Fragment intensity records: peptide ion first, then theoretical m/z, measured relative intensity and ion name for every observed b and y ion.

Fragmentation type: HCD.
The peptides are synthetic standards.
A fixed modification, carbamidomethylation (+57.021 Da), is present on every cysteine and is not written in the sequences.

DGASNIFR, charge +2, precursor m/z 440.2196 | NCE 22
173.056; 49 b2
175.119; 11 y1
244.093; 32 b3
275.161; 1 y4 2+
318.677; 5 y5 2+
322.187; 38 y2
331.125; 6 b4
354.195; 8 y6 2+
382.706; 2 y7 2+
435.271; 19 y3
445.168; 2 b5
549.314; 34 y4
558.252; 4 b6
636.346; 100 y5
705.320; 1 b7
707.383; 20 y6
764.405; 2 y7

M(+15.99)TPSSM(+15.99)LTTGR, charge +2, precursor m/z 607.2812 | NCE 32
175.119; 3 y1
232.140; 6 y2
249.090; 45 b2
333.188; 11 y3
346.143; 1 b3
347.681; 1 y6 2+
391.197; 2 y7 2+
433.175; 1 b4
434.236; 20 y4
434.713; 1 y8 2+
483.240; 100 y9 2+
533.763; 3 y10 2+
547.320; 16 y5
694.355; 8 y6
780.327; 1 b7
781.387; 18 y7
868.419; 24 y8
965.472; 84 y9
1066.520; 3 y10

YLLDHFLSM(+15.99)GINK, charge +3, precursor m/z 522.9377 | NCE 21
147.113; 1 y1
261.156; 1 y2
277.155; 17 b2
289.652; 1 y5 2+
321.666; 1 b5 2+
333.168; 2 y6 2+
389.710; 1 y7 2+
390.239; 1 b3
395.200; 1 b6 2+
431.261; 2 y4
451.742; 1 b7 2+
463.244; 1 y8 2+
495.258; 1 b8 2+
505.266; 1 b4
531.774; 4 y9 2+
568.776; 1 b9 2+
578.297; 2 y5
589.287; 8 y10 2+
597.287; 1 b10 2+
642.325; 1 b5
645.829; 100 y11 2+
653.829; 1 b11 2+
665.329; 6 y6
702.371; 21 y12 2+
710.850; 1 b12 2+
778.413; 2 y7
789.393; 1 b6
902.477; 1 b7
925.481; 1 y8
989.509; 1 b8

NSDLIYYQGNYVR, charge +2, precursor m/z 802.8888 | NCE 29
175.119; 38 y1
202.082; 39 b2
317.109; 49 b3
430.193; 50 b4
543.277; 14 b5
608.315; 22 y5
736.374; 30 y6
899.437; 41 y7
1062.500; 100 y8
1175.584; 27 y9

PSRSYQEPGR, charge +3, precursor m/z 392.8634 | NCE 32
165.100; 17 y3 2+
175.119; 37 y1
232.140; 7 y2
296.148; 5 b5 2+
329.193; 100 y3
360.177; 15 b6 2+
424.698; 5 b7 2+
428.225; 7 b4
458.236; 17 y4
540.265; 86 y9 2+
586.294; 5 y5
591.289; 14 b5
719.347; 20 b6